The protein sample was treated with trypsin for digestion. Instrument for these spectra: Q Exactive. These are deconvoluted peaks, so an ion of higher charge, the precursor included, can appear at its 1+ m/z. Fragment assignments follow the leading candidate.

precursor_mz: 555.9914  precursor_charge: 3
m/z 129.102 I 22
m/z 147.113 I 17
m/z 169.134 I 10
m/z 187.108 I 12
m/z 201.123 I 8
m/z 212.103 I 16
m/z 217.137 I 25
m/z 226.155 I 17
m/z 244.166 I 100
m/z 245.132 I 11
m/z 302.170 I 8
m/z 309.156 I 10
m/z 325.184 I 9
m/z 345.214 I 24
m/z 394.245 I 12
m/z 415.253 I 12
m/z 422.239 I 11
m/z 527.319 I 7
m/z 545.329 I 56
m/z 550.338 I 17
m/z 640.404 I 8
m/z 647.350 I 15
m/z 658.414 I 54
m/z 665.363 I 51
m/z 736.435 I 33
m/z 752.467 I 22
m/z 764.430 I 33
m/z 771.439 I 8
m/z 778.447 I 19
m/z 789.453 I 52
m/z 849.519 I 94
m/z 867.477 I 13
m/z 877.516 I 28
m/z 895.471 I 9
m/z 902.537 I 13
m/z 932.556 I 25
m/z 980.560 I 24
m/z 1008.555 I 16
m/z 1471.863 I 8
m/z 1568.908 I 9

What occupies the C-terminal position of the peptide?
Lysine, i.e. K.

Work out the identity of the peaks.
| m/z | ion |
|---|---|
| 129.102 | y1-H2O |
| 147.113 | y1 |
| 201.123 | internal IS |
| 212.103 | internal PN |
| 217.137 | internal LM-CO |
| 226.155 | y2-H2O |
| 244.166 | y2 |
| 245.132 | internal LM |
| 302.170 | internal SLT |
| 309.156 | b3 |
| 345.214 | y3 |
| 394.245 | a4 |
| 415.253 | internal ISLT |
| 422.239 | b4 |
| 527.319 | y5-H2O |
| 545.329 | y5 |
| 550.338 | b5 |
| 640.404 | y6-H2O |
| 647.350 | b6-H2O |
| 658.414 | y6 |
| 665.363 | b6 |
| 736.435 | y13++ |
| 764.430 | b7 |
| 771.439 | y7-H2O |
| 789.453 | y7 |
| 849.519 | a8 |
| 877.516 | b8 |
| 902.537 | y8 |
| 980.560 | a9 |
| 1008.555 | b9 |
| 1471.863 | y13 |
| 1568.908 | y14 |

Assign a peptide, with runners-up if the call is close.
PPNIKDVLMISLTPK
How sure: firm, 99%

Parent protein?
Immunoglobulin heavy constant gamma 2B (Ighg2b, P01867), residues 132 to 146 (shared; other genes: 3).

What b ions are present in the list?
b3, b4, b5, b6, b7, b8 and b9.